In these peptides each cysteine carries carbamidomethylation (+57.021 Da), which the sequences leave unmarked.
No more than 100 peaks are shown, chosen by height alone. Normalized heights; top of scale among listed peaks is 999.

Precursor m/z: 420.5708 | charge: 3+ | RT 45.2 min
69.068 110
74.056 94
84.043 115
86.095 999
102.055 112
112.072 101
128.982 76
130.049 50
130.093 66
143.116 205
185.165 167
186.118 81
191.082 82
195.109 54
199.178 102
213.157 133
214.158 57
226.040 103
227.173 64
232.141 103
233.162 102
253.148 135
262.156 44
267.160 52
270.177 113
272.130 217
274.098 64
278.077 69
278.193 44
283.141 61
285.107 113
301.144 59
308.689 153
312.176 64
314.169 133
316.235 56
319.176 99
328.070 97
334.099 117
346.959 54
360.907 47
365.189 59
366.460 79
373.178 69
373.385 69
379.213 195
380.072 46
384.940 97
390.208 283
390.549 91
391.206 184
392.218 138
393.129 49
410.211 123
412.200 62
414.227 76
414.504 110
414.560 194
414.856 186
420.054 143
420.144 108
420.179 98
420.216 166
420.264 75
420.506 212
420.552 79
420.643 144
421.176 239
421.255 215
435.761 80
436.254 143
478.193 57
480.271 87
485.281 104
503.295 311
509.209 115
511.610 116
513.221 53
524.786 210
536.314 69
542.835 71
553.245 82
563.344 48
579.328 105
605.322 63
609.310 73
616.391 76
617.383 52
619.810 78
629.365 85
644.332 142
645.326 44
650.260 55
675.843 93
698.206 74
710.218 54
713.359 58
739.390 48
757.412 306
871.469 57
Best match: GKDITELIASGR
Confidence: firm
Close rivals: -
Monoisotopic mass: 1258.6881 Da
Error: +1.9 ppm
Bonds covered: 7 of 11
From protein: 60S acidic ribosomal protein P2B (L484_009000, W9QTA2)
Location: 48-59
Measured neutral mass: 1258.691 Da
Peak identities: 232.14 y2 +GR, 319.18 y3 +S, 390.21 y4 +A, 503.30 y5 +I, 616.39 y6 +L, 308.69 y6(2+), 480.27 y9(2+) +ITE, 414.23 b4, 644.33 b6 +TE, 757.41 b7 +L, 379.21 b7(2+), 373.18 y4-17, 485.28 y5-18, 283.14 b3-18, 739.39 b7-18, 414.56 parent-18(3+), 84.04 E-18 immonium, 86.10 L/I immonium, 102.06 E immonium

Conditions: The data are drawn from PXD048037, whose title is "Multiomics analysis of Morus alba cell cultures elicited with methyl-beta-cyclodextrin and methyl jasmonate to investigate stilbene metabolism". Sample origin: Morus alba. The sample: material: suspension culture cells; extract: total protein, phenol extraction, tryptic digest; time: 72 h. The digestion used trypsin. Mass spectrometer 6550 iFunnel Q-TOF LC/MS, fragmentation CID.